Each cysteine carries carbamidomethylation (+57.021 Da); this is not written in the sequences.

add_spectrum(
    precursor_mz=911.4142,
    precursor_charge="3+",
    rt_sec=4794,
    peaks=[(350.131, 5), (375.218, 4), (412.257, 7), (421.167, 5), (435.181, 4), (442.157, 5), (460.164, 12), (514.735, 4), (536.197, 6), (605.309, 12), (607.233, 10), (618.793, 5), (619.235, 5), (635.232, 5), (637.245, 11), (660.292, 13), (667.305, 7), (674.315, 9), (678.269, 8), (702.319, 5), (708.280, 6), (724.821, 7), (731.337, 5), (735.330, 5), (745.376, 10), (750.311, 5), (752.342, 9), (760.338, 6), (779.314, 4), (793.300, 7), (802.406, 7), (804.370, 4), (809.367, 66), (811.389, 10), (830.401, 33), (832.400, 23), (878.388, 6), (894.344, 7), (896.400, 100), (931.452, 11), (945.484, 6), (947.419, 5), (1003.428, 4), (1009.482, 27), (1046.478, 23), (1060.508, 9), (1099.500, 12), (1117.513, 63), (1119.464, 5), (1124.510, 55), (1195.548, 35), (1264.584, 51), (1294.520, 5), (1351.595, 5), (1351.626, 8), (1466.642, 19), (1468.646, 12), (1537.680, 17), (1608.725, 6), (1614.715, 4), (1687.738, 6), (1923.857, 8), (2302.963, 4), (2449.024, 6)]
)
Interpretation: GILQDM[+15.9949]GVTDAFSDAADLSGM[+15.9949]TEEVK
Certainty: confident, 99%
Theoretical neutral mass: 2731.2204 Da
Bond coverage: 19 of 25
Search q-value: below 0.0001
Measured neutral mass: 2731.221 Da
Order not shown by the fragments: G1-L3, D5-M6, T22-E23, E24-K26
Peak labels: 350.131 int(FSD), 375.218 y3, 412.257 b4, 421.167 int(DAFS), 605.309 y5, 674.315 b6, 731.337 b7, 752.342 y6, 802.406 a8, 809.367 y7, 830.401 b8, 832.400 y8-CH4SO, 878.388 y8-H2O, 896.400 y8, 931.452 b9, 945.484 y9-CH4SO, 1009.482 y9, 1046.478 b10, 1060.508 y10-CH4SO, 1099.500 b11-H2O, 1117.513 b11, 1124.510 y10, 1195.548 y11, 1264.584 b12, 1351.626 b13, 1466.642 b14, 1468.646 y14, 1537.680 b15, 1608.725 b16, 1923.857 b19, 2302.963 y22-H2O, 2449.024 y23

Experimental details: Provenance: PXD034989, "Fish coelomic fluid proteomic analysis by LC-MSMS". Enzyme: trypsin. The spectra were recorded on timsTOF Pro.